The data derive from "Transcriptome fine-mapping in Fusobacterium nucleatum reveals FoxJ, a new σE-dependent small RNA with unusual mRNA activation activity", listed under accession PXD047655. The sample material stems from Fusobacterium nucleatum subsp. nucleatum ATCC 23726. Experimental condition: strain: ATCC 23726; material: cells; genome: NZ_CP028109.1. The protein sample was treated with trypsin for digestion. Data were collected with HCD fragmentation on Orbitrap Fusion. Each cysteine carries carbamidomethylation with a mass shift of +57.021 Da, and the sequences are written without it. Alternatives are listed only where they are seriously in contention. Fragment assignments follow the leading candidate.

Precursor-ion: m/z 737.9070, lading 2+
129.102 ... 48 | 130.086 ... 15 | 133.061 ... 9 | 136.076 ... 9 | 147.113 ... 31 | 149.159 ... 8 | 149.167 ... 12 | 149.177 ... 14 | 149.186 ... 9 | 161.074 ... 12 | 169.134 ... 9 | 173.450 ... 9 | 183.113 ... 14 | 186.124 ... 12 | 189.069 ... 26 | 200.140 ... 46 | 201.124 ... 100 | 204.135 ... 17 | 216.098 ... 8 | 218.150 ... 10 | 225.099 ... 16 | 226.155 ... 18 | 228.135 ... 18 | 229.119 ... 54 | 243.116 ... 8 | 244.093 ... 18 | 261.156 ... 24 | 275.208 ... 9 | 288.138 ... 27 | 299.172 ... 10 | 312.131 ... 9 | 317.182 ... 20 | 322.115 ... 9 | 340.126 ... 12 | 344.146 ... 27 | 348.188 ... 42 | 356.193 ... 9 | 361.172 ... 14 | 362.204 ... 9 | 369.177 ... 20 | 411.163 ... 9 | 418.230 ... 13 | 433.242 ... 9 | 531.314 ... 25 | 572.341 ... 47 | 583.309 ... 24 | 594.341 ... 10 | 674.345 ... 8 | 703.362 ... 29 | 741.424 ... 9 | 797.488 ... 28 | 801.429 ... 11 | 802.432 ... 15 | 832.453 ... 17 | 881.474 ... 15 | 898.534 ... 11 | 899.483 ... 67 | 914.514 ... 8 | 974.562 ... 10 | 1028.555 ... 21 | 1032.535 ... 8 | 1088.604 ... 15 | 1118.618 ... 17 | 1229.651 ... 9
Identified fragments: y1 +K at 147.113; y2 +G at 204.135; y3 +G at 261.156; y4 +S at 348.188; y9 at 832.453; y10 +K[+14.0157] at 974.562; y11 +N at 1088.604; y12^2+ +V at 594.341; b2 +GM at 189.069; b3 +V at 288.138; b8 at 801.429; b9 +I at 914.514; b10 +N at 1028.555; y1-H2O at 129.102; y1-NH3 at 130.086; y2-H2O at 186.124; a2 at 161.074
First choice: GMVVNK[+14.0157]GTINVSGGK (good)
PTMs: methylation on K6
Chemical formula: C62H111N19O20S
Monoisotopic mass: 1473.7973 Da
Error: +1.4 ppm
Backbone bonds with an ion: 12 of 14
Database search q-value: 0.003
Protein: Autotransporter beta-domain protein (HMPREF0397_1283, D5RDJ8)
Observed mass: 1473.799 Da
Order not shown by the fragments: G1-M2, G7-T8